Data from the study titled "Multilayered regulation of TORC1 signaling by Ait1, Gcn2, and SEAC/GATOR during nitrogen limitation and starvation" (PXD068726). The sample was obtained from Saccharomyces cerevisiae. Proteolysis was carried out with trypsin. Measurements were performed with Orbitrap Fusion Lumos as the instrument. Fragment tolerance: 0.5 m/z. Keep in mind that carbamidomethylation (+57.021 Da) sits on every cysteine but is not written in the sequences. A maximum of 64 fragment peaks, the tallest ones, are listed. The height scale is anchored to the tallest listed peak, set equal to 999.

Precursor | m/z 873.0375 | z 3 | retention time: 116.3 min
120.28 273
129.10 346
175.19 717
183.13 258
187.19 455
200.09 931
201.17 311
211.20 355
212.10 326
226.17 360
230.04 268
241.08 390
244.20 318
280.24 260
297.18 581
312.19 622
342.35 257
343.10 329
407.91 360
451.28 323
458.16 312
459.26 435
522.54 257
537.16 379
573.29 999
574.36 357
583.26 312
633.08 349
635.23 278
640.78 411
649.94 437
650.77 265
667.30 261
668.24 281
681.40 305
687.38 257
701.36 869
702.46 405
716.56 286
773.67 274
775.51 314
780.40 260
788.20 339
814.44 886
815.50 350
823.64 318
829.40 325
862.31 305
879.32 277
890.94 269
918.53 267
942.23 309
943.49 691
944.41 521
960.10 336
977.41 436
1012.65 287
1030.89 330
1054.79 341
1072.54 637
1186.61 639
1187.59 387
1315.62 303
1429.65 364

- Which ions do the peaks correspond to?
  175.19 = y1 +R; 312.19 = y2 +H; 459.26 = y3 +F; 230.04 = y3++; 573.29 = y4 +N; 701.36 = y5 +Q; 814.44 = y6 +L; 407.91 = y6++; 943.49 = y7 +E; 1072.54 = y8 +E; 1186.61 = y9 +N; 1315.62 = y10 +E; 1429.65 = y11 +N; 829.40 = y13++ +DI; 1054.79 = y17++; 716.56 = b12++; 773.67 = b13++ +N; 297.18 = b3-H3PO4; 635.23 = b6-H3PO4; 862.31 = b8-H3PO4; 977.41 = b9-H3PO4; 667.30 = b12-H3PO4++; 200.09 = a2; 120.28 = Imm-F; 574.36 = y4 iso1; 702.46 = y5 iso1; 815.50 = y6 iso1; 944.41 = y7 iso1; 1187.59 = y9 iso1

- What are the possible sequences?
  NLS[Phospho]NGS[Phospho]LNDINENEELQNFHR - high, 99%

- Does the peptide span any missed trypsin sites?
  Zero missed sites.

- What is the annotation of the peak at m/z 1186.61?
  The peak at m/z 1186.61 is y9: the last 9 residues (NEELQNFHR), charge 1+.

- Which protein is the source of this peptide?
  Serine/threonine-protein kinase KIN82 (KIN82, P25341), residues 201 to 221.

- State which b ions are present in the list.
  b12 and b13.